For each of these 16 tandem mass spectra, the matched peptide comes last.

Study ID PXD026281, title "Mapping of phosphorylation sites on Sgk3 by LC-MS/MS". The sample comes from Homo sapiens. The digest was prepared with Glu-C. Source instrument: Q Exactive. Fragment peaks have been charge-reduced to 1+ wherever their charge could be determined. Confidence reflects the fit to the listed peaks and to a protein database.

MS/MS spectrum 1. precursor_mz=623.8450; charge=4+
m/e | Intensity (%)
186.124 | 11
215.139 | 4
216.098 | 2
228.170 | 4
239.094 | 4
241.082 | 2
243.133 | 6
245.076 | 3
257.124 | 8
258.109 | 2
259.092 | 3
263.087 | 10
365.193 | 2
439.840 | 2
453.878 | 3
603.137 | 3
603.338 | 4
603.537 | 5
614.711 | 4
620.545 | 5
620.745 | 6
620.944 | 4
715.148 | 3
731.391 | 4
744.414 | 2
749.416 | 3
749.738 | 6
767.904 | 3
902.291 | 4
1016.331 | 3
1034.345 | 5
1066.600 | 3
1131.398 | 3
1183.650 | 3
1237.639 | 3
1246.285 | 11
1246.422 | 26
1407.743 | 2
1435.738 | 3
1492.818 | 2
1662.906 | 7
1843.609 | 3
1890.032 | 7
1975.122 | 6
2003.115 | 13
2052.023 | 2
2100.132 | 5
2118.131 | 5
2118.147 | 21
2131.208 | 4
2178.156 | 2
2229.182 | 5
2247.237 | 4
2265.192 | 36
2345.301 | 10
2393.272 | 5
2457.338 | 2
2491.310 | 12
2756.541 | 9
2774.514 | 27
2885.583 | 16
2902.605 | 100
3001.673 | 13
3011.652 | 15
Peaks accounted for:
| m/z | ion |
|---|---|
| 228.170 | b2 |
| 245.076 | y2-18 |
| 263.087 | y2 |
| 731.391 | y7 |
| 1662.906 | b15 |
| 2178.156 | y20 |
| 2265.192 | y21 |
| 2345.301 | b22 |
| 2393.272 | y22 |
Likeliest peptide: VKSTTKTQRIASHSHVKGLGLDE
ID confidence: high, 90%

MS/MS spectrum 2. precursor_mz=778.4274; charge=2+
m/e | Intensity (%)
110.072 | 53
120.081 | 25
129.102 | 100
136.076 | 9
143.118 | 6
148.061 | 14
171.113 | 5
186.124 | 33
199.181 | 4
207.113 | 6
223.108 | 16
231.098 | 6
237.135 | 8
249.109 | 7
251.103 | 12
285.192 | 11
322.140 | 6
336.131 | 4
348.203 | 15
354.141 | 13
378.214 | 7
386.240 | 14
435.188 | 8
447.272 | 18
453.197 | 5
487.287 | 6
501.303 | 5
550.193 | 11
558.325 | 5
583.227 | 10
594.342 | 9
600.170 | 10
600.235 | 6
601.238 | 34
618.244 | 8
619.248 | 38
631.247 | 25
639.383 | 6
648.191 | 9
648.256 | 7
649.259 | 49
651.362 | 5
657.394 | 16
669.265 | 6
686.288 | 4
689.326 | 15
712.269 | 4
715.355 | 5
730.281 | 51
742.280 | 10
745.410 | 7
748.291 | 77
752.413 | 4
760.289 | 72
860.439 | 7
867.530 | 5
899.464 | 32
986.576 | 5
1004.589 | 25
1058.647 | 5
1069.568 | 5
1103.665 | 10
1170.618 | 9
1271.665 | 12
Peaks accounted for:
| m/z | ion |
|---|---|
| 110.072 | imm. H |
| 120.081 | imm. F |
| 129.102 | a2 |
| 148.061 | y1 |
| 231.098 | y2-18 |
| 249.109 | y2 |
| 285.192 | b3 |
| 348.203 | PIH internal |
| 386.240 | b4 |
| 435.188 | y4-18 |
| 447.272 | PIHV internal |
| 453.197 | y4 |
| 487.287 | b5 |
| 594.342 | PIHVF internal |
| 639.383 | b7-18 |
| 651.362 | PIHVFG internal |
| 657.394 | b7 |
| 689.326 | y6 |
| 867.530 | b9 |
| 899.464 | y8 |
| 986.576 | b10-18 |
| 1004.589 | b10 |
| 1069.568 | y10 |
| 1103.665 | b11 |
| 1170.618 | y11 |
| 1271.665 | y12 |
Likeliest peptide: VGKTTGIPIHVFGTE
ID confidence: very high, 99%

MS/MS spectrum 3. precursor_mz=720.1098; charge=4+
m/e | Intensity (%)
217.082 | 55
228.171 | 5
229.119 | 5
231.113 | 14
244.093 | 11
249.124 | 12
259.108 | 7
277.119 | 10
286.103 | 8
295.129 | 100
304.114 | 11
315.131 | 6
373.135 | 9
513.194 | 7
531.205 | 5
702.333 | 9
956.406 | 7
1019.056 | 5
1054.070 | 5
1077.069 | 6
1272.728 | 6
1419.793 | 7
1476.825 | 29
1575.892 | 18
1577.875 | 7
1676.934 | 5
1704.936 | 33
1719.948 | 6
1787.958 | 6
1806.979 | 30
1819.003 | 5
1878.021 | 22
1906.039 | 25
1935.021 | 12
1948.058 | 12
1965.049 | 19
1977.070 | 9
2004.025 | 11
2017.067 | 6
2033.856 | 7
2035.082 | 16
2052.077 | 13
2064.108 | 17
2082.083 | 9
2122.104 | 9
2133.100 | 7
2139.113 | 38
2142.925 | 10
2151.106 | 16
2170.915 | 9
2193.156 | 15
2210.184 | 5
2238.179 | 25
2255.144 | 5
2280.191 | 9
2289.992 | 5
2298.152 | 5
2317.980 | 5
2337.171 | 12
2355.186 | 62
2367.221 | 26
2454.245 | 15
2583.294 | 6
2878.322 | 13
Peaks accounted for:
| m/z | ion |
|---|---|
| 217.082 | b2 |
| 277.119 | y2-18 |
| 286.103 | b3-18 |
| 295.129 | y2 |
| 304.114 | b3 |
| 373.135 | b4-18 |
| 531.205 | b6-18 |
| 1077.069 | y19-18(2+) |
| 2004.025 | b20 |
| 2082.083 | y18-18 |
| 2133.100 | b21-18 |
| 2151.106 | b21 |
| 2298.152 | b22 |
| 2337.171 | b23-18 |
| 2355.186 | b23 |
| 2454.245 | b24 |
| 2583.294 | b25 |
Likeliest peptide: TDSSSASAATPSKKKSLIDQFFGVEFE
ID confidence: high, 90%

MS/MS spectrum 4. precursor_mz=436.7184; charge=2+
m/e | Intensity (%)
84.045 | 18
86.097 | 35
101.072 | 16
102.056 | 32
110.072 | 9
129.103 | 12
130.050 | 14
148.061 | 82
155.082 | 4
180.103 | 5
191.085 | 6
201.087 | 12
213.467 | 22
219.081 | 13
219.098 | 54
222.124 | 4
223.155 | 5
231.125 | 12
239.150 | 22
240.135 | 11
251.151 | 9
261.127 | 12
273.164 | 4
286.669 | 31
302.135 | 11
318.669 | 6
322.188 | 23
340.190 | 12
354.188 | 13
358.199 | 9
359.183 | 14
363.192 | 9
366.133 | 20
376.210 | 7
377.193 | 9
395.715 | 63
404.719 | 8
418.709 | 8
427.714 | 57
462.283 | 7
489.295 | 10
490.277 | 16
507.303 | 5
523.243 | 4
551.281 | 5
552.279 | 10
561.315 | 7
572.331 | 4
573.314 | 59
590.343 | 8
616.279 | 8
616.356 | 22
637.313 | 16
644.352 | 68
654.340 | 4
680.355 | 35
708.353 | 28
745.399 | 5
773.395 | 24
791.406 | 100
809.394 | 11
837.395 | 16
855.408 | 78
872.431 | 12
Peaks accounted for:
| m/z | ion |
|---|---|
| 84.045 | imm. E-18 |
| 86.097 | imm. L/I |
| 101.072 | a1 |
| 102.056 | imm. E |
| 110.072 | imm. H |
| 130.050 | y1-18 |
| 148.061 | y1 |
| 201.087 | y2-18 |
| 219.098 | y2 |
| 239.150 | b2-18 |
| 240.135 | b2-17 |
| 302.135 | y3-64 |
| 318.669 | b5-18(2+) |
| 354.188 | b6-18(2+) |
| 363.192 | b6(2+) |
| 366.133 | y3 |
| 376.210 | b3-18 |
| 377.193 | b3-17 |
| 404.719 | precursor-64(2+) |
| 427.714 | precursor-18(2+) |
| 489.295 | b4-18 |
| 490.277 | b4-17 |
| 507.303 | b4 |
| 552.279 | y5-64 |
| 590.343 | b5-64 |
| 616.279 | y5 |
| 637.313 | b5-17 |
| 654.340 | b5 |
| 708.353 | b6-17 |
| 872.431 | precursor |
Likeliest peptide: QKHIM[Oxidation]AE
ID confidence: very high, 99%

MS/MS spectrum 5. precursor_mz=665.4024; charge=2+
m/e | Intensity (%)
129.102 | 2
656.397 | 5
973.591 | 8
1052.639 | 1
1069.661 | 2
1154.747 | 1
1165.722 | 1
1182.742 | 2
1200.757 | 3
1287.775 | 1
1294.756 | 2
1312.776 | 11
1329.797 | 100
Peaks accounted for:
| m/z | ion |
|---|---|
| 656.397 | precursor-18(2+) |
| 973.591 | y8 |
| 1052.639 | b9-17 |
| 1069.661 | b9 |
| 1154.747 | a10 |
| 1165.722 | b10-17 |
| 1182.742 | b10 |
| 1329.797 | precursor |
Likeliest peptide: KIDRRSGKKLE
ID confidence: high, 90%

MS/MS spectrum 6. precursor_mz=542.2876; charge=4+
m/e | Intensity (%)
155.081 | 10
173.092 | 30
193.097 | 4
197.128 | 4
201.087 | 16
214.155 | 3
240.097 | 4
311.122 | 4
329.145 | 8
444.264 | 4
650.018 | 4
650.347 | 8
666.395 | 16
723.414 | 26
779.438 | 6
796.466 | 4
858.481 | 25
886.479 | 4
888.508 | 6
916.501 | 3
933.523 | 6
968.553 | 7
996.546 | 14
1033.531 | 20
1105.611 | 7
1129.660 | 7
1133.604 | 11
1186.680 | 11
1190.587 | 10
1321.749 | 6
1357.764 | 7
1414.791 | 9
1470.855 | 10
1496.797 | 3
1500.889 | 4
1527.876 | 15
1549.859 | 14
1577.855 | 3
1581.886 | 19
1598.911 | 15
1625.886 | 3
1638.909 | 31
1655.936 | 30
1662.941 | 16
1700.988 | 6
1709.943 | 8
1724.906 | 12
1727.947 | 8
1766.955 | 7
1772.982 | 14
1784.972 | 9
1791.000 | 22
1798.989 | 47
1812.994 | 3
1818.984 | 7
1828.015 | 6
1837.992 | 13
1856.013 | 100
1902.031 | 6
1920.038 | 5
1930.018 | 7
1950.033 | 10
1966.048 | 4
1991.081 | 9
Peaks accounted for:
| m/z | ion |
|---|---|
| 173.092 | a2 |
| 201.087 | b2 |
| 311.122 | y2 |
| 329.145 | b3 |
| 666.395 | PIRIAD internal |
| 968.553 | a9 |
| 996.546 | b9 |
| 1033.531 | y9 |
| 1105.611 | a10 |
| 1133.604 | b10 |
| 1496.797 | y13 |
| 1724.906 | y15 |
| 1798.989 | b16 |
| 1828.015 | a17 |
| 1837.992 | y16 |
| 1856.013 | b17 |
| 1966.048 | y17 |
Likeliest peptide: AEQLLDRGIHPIRIADGYE
ID confidence: high, 90%

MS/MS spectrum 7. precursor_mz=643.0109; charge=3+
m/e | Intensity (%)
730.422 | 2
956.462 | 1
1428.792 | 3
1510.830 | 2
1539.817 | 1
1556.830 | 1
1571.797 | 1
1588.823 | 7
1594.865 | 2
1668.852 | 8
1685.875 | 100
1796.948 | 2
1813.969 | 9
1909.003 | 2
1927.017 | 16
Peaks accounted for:
| m/z | ion |
|---|---|
| 730.422 | y6 |
| 1428.792 | y13 |
| 1571.797 | y14-17 |
| 1588.823 | y14 |
| 1668.852 | y15-17 |
| 1685.875 | y15 |
| 1796.948 | y16-17 |
| 1813.969 | y16 |
| 1927.017 | precursor |
Likeliest peptide: [Acetyl]-AKPC[Carbamidomethyl]GVRLSGEARKQVE
ID confidence: high, 90%

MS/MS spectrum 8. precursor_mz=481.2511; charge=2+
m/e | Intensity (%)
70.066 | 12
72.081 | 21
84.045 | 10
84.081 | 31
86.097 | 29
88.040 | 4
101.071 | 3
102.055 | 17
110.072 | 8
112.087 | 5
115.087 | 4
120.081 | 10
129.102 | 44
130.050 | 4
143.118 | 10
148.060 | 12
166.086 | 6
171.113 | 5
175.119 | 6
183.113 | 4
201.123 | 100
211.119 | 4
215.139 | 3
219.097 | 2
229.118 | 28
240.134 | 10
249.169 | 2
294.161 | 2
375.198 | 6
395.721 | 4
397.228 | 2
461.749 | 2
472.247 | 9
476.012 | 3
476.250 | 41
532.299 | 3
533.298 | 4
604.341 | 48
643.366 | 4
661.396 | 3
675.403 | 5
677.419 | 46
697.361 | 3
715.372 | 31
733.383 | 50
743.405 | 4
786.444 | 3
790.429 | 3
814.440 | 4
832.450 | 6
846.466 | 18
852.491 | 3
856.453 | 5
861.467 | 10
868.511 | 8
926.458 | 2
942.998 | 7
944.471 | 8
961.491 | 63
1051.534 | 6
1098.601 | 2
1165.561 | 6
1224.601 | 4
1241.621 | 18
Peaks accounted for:
| m/z | ion |
|---|---|
| 84.045 | imm. E-18 |
| 84.081 | imm. K-17 |
| 86.097 | imm. L/I |
| 88.040 | a1 |
| 102.055 | imm. E |
| 112.087 | imm. R-17 |
| 130.050 | y1-18 |
| 148.060 | y1 |
| 201.123 | a2 |
| 219.097 | y2 |
| 229.118 | b2 |
| 375.198 | y3 |
| 472.247 | precursor-18(2+) |
| 476.250 | y4 |
| 604.341 | y5 |
| 715.372 | y6-18 |
| 733.383 | y6 |
| 743.405 | b6 |
| 786.444 | a7 |
| 814.440 | b7 |
| 846.466 | y7 |
| 961.491 | precursor |
Likeliest peptide: DLEKTRAE
ID confidence: very high, 99%

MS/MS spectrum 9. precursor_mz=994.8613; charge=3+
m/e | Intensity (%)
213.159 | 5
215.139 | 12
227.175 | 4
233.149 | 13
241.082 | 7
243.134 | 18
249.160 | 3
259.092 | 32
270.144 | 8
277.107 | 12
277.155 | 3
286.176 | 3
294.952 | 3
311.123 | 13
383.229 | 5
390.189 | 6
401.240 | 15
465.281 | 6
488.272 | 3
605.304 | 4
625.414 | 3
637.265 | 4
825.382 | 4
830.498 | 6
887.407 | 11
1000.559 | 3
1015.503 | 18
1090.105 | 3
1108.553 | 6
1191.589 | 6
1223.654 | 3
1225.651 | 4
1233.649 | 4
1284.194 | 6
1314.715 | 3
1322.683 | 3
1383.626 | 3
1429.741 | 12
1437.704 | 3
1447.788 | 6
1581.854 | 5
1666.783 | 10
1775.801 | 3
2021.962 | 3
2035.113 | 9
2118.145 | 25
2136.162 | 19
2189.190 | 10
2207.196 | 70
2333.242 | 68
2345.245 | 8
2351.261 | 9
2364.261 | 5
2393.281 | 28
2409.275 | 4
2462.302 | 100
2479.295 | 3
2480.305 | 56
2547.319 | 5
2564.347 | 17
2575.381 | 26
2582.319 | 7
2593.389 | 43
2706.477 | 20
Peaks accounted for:
| m/z | ion |
|---|---|
| 215.139 | LT internal |
| 227.175 | IL internal |
| 243.134 | LE internal |
| 259.092 | y2-18 |
| 286.176 | LTA internal |
| 390.189 | y3 |
| 401.240 | VSLT internal |
| 637.265 | b5 |
| 887.407 | b7 |
| 1015.503 | b8 |
| 1581.854 | b13 |
| 2035.113 | b18 |
| 2118.145 | b19-18 |
| 2136.162 | b19 |
| 2189.190 | b20-18 |
| 2207.196 | b20 |
| 2393.281 | b21 |
| 2462.302 | b22-18 |
| 2480.305 | b22 |
| 2575.381 | b23-18 |
| 2593.389 | b23 |
| 2706.477 | b24 |
Likeliest peptide: MYDNILHKPLSLRPGVSLTAWSILEE
ID confidence: high, 90%

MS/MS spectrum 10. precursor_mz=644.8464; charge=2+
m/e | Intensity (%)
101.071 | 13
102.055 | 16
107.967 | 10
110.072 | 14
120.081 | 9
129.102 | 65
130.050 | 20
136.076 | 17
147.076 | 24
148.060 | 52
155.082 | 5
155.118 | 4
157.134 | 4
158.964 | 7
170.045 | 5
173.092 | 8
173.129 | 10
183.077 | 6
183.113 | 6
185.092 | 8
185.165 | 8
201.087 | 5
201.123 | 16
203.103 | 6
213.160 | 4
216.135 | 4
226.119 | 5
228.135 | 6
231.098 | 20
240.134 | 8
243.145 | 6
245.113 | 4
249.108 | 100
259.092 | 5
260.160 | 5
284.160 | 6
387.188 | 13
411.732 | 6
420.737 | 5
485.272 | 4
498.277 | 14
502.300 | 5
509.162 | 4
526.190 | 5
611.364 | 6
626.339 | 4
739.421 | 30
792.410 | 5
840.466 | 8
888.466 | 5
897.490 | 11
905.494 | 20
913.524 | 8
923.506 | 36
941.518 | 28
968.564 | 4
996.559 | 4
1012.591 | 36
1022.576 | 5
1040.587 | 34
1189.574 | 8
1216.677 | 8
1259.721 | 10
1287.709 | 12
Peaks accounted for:
| m/z | ion |
|---|---|
| 101.071 | imm. Q |
| 102.055 | imm. E |
| 130.050 | y1-18 |
| 148.060 | y1 |
| 173.129 | TV-28 internal |
| 183.113 | TV-18 internal |
| 185.092 | TT-18 internal |
| 201.123 | TV internal |
| 203.103 | TT internal |
| 228.135 | b2 |
| 231.098 | y2-18 |
| 249.108 | y2 |
| 411.732 | b7-18(2+) |
| 420.737 | b7(2+) |
| 498.277 | b4 |
| 611.364 | b5 |
| 739.421 | b6 |
| 840.466 | b7 |
| 913.524 | a8 |
| 923.506 | b8-18 |
| 941.518 | b8 |
| 1012.591 | a9 |
| 1022.576 | b9-18 |
| 1040.587 | b9 |
Likeliest peptide: LNNRIQTTVTE
ID confidence: very high, 99%

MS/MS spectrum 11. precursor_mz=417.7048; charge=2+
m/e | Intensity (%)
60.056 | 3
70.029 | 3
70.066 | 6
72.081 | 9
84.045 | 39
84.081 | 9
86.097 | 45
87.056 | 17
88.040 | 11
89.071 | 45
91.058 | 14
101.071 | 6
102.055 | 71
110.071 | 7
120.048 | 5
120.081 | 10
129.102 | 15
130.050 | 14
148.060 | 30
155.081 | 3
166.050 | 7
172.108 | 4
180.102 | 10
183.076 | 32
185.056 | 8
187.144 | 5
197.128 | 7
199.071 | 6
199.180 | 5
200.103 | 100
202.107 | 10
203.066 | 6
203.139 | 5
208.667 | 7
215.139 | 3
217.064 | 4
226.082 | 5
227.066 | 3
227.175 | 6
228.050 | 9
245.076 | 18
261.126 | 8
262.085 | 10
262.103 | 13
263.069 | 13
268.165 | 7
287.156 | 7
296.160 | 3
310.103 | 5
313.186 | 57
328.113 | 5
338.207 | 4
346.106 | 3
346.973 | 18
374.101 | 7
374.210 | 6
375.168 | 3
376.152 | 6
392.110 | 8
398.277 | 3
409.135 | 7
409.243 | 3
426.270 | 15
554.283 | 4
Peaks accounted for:
| m/z | ion |
|---|---|
| 84.045 | imm. E-18 |
| 86.097 | imm. L/I |
| 87.056 | imm. N |
| 101.071 | imm. Q |
| 102.055 | imm. E |
| 130.050 | y1-18 |
| 148.060 | y1 |
| 172.108 | a2 |
| 183.076 | b2-17 |
| 199.180 | LL-28 internal |
| 200.103 | b2 |
| 227.175 | LL internal |
| 245.076 | y2-17 |
| 261.126 | LM[Oxidation] internal |
| 262.085 | M[Oxidation]N internal |
| 262.103 | y2 |
| 296.160 | b3-17 |
| 313.186 | b3 |
| 374.210 | LLM[Oxidation] internal |
| 375.168 | LM[Oxidation]N internal |
| 392.110 | y3-17 |
| 398.277 | a4 |
| 409.135 | y3 |
| 409.243 | b4-17 |
| 426.270 | b4 |
Likeliest peptide: AQLLM[Oxidation]NE
ID confidence: very high, 99%

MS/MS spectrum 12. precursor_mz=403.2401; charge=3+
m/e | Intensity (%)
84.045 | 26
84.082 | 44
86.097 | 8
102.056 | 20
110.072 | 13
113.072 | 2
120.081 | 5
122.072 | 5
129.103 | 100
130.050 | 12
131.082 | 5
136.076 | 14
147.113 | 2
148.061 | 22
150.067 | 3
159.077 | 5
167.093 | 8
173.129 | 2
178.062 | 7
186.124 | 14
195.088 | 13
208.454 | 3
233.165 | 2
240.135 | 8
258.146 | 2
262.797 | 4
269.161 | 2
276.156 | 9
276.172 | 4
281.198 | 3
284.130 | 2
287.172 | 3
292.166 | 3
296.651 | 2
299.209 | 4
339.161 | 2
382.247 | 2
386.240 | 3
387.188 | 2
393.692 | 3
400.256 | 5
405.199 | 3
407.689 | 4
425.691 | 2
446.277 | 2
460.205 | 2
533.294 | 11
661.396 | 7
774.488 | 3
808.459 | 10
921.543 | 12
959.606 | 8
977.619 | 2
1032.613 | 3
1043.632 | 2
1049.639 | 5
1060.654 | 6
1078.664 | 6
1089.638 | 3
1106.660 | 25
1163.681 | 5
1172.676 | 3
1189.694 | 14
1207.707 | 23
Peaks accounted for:
| m/z | ion |
|---|---|
| 84.045 | imm. E-18 |
| 84.082 | imm. K-17 |
| 86.097 | imm. L/I |
| 102.056 | imm. E |
| 120.081 | imm. F |
| 130.050 | y1-18 |
| 131.082 | a2 |
| 148.061 | y1 |
| 159.077 | b2 |
| 258.146 | y2-18 |
| 269.161 | b3-18 |
| 276.156 | y2 |
| 287.172 | b3 |
| 299.209 | GKI internal |
| 382.247 | b4-18 |
| 386.240 | KKE internal |
| 387.188 | y3-18 |
| 400.256 | b4 |
| 405.199 | y3 |
| 446.277 | GKIF internal |
| 533.294 | y4 |
| 661.396 | y5 |
| 808.459 | y6 |
| 921.543 | y7 |
| 1032.613 | y8-17 |
| 1043.632 | b9-17 |
| 1049.639 | y8 |
| 1060.654 | b9 |
| 1089.638 | y9-17 |
| 1106.660 | y9 |
| 1207.707 | precursor |
Likeliest peptide: TGKIFKKEKE
ID confidence: very high, 99%

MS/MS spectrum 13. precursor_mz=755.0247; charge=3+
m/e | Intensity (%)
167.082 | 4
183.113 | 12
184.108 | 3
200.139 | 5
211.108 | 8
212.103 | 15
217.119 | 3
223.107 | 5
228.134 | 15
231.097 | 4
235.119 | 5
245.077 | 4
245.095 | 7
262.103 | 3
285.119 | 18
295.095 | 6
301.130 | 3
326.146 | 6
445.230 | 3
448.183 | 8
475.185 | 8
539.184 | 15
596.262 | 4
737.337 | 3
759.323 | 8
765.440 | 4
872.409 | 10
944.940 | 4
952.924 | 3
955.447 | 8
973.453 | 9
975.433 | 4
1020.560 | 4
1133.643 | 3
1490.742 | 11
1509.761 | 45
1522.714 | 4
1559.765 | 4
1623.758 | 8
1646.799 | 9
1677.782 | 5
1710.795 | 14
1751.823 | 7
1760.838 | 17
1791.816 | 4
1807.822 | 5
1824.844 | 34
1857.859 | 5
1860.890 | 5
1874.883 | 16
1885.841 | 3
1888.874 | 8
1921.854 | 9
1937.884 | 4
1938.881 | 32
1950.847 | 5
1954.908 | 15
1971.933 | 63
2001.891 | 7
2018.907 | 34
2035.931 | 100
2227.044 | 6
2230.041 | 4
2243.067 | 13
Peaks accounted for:
| m/z | ion |
|---|---|
| 184.108 | NP-28 internal |
| 200.139 | a2 |
| 211.108 | b2-17 |
| 212.103 | NP internal |
| 228.134 | b2 |
| 285.119 | y2 |
| 301.130 | YH internal |
| 326.146 | NPN internal |
| 448.183 | y3 |
| 1522.714 | y12 |
| 1559.765 | y13-64 |
| 1623.758 | y13 |
| 1646.799 | y14-64 |
| 1710.795 | y14 |
| 1760.838 | y15-64 |
| 1807.822 | y15-17 |
| 1824.844 | y15 |
| 1874.883 | y16-64 |
| 1921.854 | y16-17 |
| 1938.881 | y16 |
| 1971.933 | y17-64 |
| 2018.907 | y17-17 |
| 2035.931 | y17 |
Likeliest peptide: LNPNNSTAM[Oxidation]LRKGIC[Carbamidomethyl]EYHE
ID confidence: high, 90%

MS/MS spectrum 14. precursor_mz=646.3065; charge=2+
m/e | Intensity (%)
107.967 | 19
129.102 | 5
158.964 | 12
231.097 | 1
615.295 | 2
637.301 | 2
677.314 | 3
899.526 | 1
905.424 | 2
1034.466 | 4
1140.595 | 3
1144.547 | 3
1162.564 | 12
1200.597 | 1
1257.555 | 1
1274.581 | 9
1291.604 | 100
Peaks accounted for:
| m/z | ion |
|---|---|
| 615.295 | b5 |
| 637.301 | precursor-18(2+) |
| 677.314 | y5 |
| 905.424 | y7 |
| 1034.466 | y8 |
| 1144.547 | b9 |
| 1291.604 | precursor |
Likeliest peptide: KEELDRGC[Carbamidomethyl]RE
ID confidence: high, 90%

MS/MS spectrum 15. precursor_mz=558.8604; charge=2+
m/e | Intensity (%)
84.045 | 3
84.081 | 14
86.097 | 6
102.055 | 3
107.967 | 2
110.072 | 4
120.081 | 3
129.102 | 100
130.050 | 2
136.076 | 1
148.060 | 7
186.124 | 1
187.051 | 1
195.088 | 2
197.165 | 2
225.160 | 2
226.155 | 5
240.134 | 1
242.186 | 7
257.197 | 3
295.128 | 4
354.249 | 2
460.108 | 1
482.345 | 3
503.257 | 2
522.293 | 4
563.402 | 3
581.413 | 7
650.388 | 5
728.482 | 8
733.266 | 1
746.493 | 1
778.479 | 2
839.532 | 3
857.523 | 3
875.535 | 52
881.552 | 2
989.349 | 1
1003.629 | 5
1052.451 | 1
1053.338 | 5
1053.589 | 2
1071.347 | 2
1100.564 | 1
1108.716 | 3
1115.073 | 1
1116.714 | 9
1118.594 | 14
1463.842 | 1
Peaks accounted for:
| m/z | ion |
|---|---|
| 84.045 | imm. E-18 |
| 84.081 | imm. K-17 |
| 86.097 | imm. L/I |
| 102.055 | imm. E |
| 120.081 | imm. F |
| 130.050 | y1-18 |
| 148.060 | y1 |
| 225.160 | b2-17 |
| 242.186 | b2 |
| 295.128 | y2 |
| 354.249 | KPK internal |
| 482.345 | KPKK internal |
| 522.293 | y4 |
| 581.413 | PKKKV internal |
| 650.388 | y5 |
| 728.482 | PKKKVF internal |
| 778.479 | y6 |
| 857.523 | y7-18 |
| 875.535 | y7 |
| 1003.629 | y8 |
| 1116.714 | precursor |
Likeliest peptide: LKPKKKVFE
ID confidence: very high, 99%

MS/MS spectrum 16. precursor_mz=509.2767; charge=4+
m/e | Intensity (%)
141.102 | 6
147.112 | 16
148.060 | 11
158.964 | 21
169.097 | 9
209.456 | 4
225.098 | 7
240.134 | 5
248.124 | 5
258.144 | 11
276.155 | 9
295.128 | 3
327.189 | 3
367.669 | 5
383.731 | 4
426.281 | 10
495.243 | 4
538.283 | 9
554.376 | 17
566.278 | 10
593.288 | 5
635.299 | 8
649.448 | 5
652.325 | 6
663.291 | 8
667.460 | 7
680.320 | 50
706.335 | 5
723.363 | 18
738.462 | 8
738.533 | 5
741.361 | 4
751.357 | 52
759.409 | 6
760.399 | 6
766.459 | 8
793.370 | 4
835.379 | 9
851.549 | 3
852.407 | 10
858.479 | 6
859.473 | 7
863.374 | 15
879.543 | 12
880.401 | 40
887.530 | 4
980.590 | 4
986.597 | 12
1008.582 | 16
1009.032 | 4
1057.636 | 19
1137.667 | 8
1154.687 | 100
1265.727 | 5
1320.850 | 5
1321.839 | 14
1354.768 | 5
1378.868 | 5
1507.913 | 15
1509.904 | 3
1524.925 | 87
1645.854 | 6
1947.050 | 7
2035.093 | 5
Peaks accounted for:
| m/z | ion |
|---|---|
| 141.102 | PA-28 internal |
| 147.112 | y1 |
| 169.097 | PA internal |
| 225.098 | b2 |
| 248.124 | b4(2+) |
| 258.144 | y2-18 |
| 276.155 | y2 |
| 367.669 | b7-17(2+) |
| 495.243 | b4 |
| 538.283 | a5 |
| 566.278 | b5 |
| 652.325 | a6 |
| 663.291 | b6-17 |
| 680.320 | b6 |
| 723.363 | a7 |
| 751.357 | b7 |
| 852.407 | a8 |
| 863.374 | b8-17 |
| 880.401 | b8 |
| 887.530 | y7 |
| 986.597 | y8 |
| 1057.636 | y9 |
| 1137.667 | y10-17 |
| 1154.687 | y10 |
| 1265.727 | y11-18 |
| 1354.768 | y12 |
| 1645.854 | b15 |
| 1947.050 | y17 |
Likeliest peptide: SHRNANAEPAVQRTLLEK
ID confidence: very high, 99%